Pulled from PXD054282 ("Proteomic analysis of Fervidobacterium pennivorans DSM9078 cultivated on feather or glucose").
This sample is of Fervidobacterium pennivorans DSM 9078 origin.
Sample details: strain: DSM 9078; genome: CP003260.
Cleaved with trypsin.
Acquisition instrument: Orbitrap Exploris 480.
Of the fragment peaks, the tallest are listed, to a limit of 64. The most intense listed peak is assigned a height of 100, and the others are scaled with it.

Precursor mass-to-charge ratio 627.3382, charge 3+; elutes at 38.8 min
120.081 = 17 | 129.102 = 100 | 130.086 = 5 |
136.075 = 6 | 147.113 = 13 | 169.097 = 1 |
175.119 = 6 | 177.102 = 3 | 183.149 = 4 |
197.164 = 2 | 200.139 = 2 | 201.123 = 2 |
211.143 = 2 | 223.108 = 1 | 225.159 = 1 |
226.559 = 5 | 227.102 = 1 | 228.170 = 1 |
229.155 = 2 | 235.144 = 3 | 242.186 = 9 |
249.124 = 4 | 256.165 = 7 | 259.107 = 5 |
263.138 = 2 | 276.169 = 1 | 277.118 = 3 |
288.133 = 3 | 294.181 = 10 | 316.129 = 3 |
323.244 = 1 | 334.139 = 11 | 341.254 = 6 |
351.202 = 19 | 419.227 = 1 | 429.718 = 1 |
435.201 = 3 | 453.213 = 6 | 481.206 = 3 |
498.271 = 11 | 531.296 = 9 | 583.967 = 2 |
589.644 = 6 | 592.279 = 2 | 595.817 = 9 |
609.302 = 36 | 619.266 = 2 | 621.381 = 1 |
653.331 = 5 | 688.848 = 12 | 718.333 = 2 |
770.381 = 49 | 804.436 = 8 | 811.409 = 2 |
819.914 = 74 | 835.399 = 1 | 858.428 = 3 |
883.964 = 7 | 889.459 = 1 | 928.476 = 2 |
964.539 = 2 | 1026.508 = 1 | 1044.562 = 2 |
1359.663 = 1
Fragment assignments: y1 at 175.119, y7 at 804.436, y9^2 at 531.296, y10^2 at 595.817, y11^2 at 653.331, y12^2 at 688.848, y13^2 at 770.381, y14^2 at 819.914, y15^2 at 883.964, y15^3 at 589.644, b2 at 242.186, b3 at 341.254, y9-NH3 at 1044.562, y12-NH3 at 1359.663, y14-NH3^2 at 811.409, b2-NH3 at 225.159, b3-H2O at 323.244, imm(Y) at 136.075
Peptide call: IKVYADETRPYLQGAR
Reliability: 0.99
Close rivals: none in contention
Modifications: none
Precursor mass error: -1.3 ppm
Matched intensity: 41%
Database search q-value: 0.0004
Taxon: Fervidobacterium pennivorans
Residues whose order the peaks leave open: T8-R9, P10-A15